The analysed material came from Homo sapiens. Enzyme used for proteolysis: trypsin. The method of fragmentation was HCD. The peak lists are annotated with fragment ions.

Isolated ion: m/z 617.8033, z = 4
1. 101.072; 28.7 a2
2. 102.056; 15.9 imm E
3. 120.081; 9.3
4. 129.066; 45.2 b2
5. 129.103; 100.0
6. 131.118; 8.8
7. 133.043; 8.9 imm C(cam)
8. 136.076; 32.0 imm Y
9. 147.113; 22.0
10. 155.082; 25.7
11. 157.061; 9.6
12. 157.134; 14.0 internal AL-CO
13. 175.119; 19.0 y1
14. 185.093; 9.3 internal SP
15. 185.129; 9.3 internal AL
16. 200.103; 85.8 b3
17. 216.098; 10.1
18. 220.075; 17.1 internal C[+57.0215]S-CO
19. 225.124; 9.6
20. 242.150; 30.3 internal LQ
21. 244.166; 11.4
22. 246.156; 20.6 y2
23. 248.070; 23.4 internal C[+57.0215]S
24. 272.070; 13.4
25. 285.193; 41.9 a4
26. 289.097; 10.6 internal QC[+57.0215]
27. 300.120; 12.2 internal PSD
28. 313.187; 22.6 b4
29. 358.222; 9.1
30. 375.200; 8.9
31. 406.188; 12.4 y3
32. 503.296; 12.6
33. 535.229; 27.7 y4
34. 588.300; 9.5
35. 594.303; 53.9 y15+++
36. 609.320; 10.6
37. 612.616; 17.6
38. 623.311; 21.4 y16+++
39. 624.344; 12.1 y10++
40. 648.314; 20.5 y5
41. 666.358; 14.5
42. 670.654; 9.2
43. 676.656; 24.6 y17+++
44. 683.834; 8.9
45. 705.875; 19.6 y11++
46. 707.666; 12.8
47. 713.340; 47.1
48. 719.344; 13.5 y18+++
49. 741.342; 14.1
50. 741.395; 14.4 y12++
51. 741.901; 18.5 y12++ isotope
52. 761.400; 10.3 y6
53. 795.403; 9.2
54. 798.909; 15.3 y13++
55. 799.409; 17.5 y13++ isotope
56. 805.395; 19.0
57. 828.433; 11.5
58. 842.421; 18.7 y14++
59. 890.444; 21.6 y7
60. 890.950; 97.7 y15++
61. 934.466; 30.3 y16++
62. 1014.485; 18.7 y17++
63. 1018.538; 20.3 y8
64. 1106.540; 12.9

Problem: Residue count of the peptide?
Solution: Residues: 22.

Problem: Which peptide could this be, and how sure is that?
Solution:
#1 AGALQC[+57.0215]SPSDAYTKKELIEC[+57.0215]AR (99%)

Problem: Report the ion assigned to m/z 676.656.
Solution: The ion at m/z 676.656 is y17+++, corresponding to the last 17 residues (CSPSDAYTKKELIECAR), charge 3+.

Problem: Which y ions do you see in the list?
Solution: y1, y2, y3, y4, y5, y6, y7, y8, y10, y11, y12, y13, y14, y15, y16, y17 and y18.

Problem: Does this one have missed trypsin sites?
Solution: Cleavage was missed after K14 and K15, for a total of 2.